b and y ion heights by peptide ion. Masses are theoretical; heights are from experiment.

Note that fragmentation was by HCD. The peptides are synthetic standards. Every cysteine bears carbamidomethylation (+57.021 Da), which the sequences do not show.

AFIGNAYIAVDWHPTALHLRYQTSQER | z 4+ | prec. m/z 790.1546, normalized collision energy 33
(175.12 0.20) [y1]
(219.11 0.29) [b2]
(332.20 0.03) [b3]
(519.25 0.05) [y4]
(567.30 0.02) [y14 3+]
(574.30 0.03) [b6]
(612.99 0.04) [y15 3+]
(659.34 0.03) [y10 2+]
(713.36 0.04) [y17 3+]
(746.38 0.04) [y18 3+]
(748.36 0.03) [y6]
(751.40 0.04) [y12 2+]
(770.06 0.07) [y19 3+]
(801.92 0.04) [y13 2+]
(807.75 0.03) [y20 3+]
(850.45 1.00) [b8]
(862.11 0.03) [y21 3+]
(918.98 0.26) [y15 2+]
(1012.02 0.30) [y16 2+]
(1069.53 0.26) [y17 2+]
(1119.06 0.14) [y18 2+]
(1154.58 0.24) [y19 2+]
(1211.12 0.12) [y20 2+]
(1292.66 0.05) [y21 2+]

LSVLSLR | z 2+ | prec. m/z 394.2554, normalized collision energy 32
(175.12 0.29) [y1]
(201.12 0.28) [b2]
(288.20 0.06) [y2]
(300.19 0.05) [b3]
(375.24 0.38) [y3]
(488.32 0.71) [y4]
(587.39 0.71) [y5]
(674.42 1.00) [y6]

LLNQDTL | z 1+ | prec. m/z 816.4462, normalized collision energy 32
(132.10 0.05) [y1]
(227.18 1.00) [b2]
(233.15 0.21) [y2]
(341.22 0.62) [b3]
(348.18 0.07) [y3]
(469.28 0.24) [b4]
(476.24 0.19) [y4]
(584.30 0.29) [b5]
(590.28 0.21) [y5]
(685.35 0.17) [b6]
(703.36 0.05) [y6]

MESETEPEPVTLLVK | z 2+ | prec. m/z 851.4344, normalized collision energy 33
(147.11 0.06) [y1]
(246.18 0.07) [y2]
(261.09 0.45) [b2]
(348.12 0.18) [b3]
(359.27 0.07) [y3]
(385.26 0.02) [y7 2+]
(472.35 0.08) [y4]
(477.16 0.06) [b4]
(498.31 0.08) [y9 2+]
(573.40 0.14) [y5]
(578.21 0.05) [b5]
(707.26 0.04) [b6]
(769.52 0.32) [y7]
(898.56 0.04) [y8]
(995.61 1.00) [y9]
(1124.66 0.13) [y10]
(1225.70 0.17) [y11]
(1354.75 0.04) [y12]
(1441.78 0.09) [y13]

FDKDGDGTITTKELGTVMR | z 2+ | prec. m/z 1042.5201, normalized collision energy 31
(175.12 0.17) [y1]
(263.10 0.03) [b2]
(306.16 0.08) [y2]
(391.20 0.07) [b3]
(405.23 0.06) [y3]
(506.22 0.31) [b4]
(563.30 0.23) [y5]
(568.31 0.03) [y10 2+]
(676.38 0.33) [y6]
(678.27 0.49) [b6]
(703.89 0.12) [y13 2+]
(735.29 0.07) [b7]
(789.91 0.41) [y15 2+]
(805.42 0.37) [y7]
(836.34 0.09) [b8]
(847.42 0.20) [y16 2+]
(911.47 1.00) [y17 2+]
(933.52 0.27) [y8]
(949.43 0.15) [b9]
(955.46 0.02) [b18 2+]
(968.99 0.22) [y18 2+]
(1034.57 0.42) [y9]
(1050.47 0.04) [b10]
(1135.61 0.80) [y10]
(1151.52 0.04) [b11]
(1248.70 0.36) [y11]
(1279.62 0.05) [b12]
(1349.75 0.12) [y12]
(1406.77 0.55) [y13]
(1408.66 0.04) [b13]
(1521.79 0.13) [y14]
(1578.82 0.23) [y15]
(1693.84 0.12) [y16]

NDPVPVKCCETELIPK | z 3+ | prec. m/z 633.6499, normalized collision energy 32
(147.11 0.12) [y1]
(230.08 0.21) [b2]
(244.17 1.00) [y2]
(327.13 0.13) [b3]
(357.25 0.05) [y3]
(426.20 0.02) [b4]
(470.33 0.02) [y4]
(599.38 0.01) [y5]
(639.32 0.18) [y10 2+]
(688.85 0.04) [y11 2+]
(700.42 0.02) [y6]
(737.38 0.77) [y12 2+]
(786.91 0.04) [y13 2+]
(829.47 0.02) [y7]
(835.44 0.08) [y14 2+]
(989.50 0.03) [y8]
(1149.53 0.08) [y9]
(1277.62 0.05) [y10]
(1473.74 0.02) [y12]

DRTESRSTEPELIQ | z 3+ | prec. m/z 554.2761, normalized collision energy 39
(147.08 0.54) [y1]
(260.16 0.07) [y2]
(272.14 0.03) [b2]
(373.18 0.02) [b3]
(467.22 0.02) [b8 2+]
(502.23 0.04) [b4]
(531.74 0.22) [b9 2+]
(580.27 0.07) [b10 2+]
(644.79 1.00) [b11 2+]
(701.33 0.18) [b12 2+]
(757.88 0.02) [b13 2+]

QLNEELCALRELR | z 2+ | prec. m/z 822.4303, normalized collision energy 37
(175.12 0.97) [y1]
(242.15 0.32) [b2]
(288.20 1.00) [y2]
(356.19 0.12) [b3]
(417.25 0.12) [y3]
(515.79 0.30) [y8 2+]
(580.32 0.33) [y9 2+]
(701.86 0.14) [y11 2+]
(758.40 0.14) [y12 2+]
(1356.66 0.14) [b11]

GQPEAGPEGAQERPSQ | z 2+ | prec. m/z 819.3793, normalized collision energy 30
(147.08 0.04) [y1]
(186.09 0.07) [b2]
(234.11 0.07) [y2]
(283.14 0.49) [b3]
(331.16 0.15) [y3]
(412.18 0.34) [b4]
(483.22 0.31) [b5]
(487.26 0.19) [y4]
(540.24 0.13) [b6]
(616.30 0.09) [y5]
(654.30 0.07) [b13 2+]
(744.36 0.13) [y6]
(746.34 0.07) [b15 2+]
(766.34 0.06) [b8]
(872.42 0.31) [y8]
(1098.52 0.68) [y10]
(1155.54 1.00) [y11]
(1226.58 0.57) [y12]
(1307.60 0.08) [b13]
(1355.62 0.23) [y13]